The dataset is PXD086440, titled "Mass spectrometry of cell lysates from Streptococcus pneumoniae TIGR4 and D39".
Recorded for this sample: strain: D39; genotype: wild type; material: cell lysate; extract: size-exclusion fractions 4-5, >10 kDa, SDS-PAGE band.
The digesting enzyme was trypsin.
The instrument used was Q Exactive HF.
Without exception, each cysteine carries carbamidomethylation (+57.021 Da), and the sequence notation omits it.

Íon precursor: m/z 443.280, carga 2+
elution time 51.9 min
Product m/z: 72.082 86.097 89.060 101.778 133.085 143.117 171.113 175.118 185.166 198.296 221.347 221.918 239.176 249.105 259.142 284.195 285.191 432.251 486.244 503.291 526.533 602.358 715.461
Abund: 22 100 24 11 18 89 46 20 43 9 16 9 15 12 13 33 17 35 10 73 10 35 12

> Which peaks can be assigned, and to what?
175.118 -> y1 +R, 432.251 -> y4 +GVT, 503.291 -> y5 +A, 602.358 -> y6 +V, 171.113 -> b2 +GI, 284.195 -> b3 +L, 259.142 -> y2-NH3, 143.117 -> a2, 72.082 -> immonium V, 86.097 -> immonium L/I

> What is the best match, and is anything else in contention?
GILVAGVTR
Chance of being right: 98%
Other possibilities: -